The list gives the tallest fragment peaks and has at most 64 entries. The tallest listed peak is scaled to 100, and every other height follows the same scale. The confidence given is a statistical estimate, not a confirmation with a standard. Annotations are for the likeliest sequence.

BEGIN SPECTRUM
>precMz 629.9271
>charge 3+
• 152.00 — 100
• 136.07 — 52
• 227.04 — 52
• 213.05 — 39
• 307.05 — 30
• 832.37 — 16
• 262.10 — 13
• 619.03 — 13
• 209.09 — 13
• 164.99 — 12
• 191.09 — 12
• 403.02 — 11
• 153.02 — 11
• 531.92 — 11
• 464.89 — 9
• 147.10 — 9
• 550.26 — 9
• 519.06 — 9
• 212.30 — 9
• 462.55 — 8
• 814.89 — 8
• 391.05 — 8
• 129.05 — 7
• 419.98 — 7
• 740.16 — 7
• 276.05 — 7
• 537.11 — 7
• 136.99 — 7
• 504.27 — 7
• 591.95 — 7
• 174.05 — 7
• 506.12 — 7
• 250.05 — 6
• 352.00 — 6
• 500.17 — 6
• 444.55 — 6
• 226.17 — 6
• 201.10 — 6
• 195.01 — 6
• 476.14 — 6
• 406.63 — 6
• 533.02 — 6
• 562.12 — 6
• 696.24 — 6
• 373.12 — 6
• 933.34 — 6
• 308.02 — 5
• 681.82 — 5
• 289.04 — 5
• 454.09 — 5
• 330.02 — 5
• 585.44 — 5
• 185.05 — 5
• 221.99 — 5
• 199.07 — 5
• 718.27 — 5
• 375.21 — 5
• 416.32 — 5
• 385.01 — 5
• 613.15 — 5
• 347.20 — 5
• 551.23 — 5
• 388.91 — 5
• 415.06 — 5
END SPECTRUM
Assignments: none
Proposed peptides: unidentified

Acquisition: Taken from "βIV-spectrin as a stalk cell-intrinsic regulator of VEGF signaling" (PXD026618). The sample under study is from Mus musculus. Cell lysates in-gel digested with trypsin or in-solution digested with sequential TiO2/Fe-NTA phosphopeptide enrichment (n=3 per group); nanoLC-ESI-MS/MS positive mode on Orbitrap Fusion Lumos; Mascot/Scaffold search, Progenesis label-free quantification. Recorded for this sample: material: endothelial cells; extract: phosphopeptide enrichment, TiO2. Note that the instrument was Orbitrap Fusion Lumos. Fragment m/z values are accurate only to about 0.5.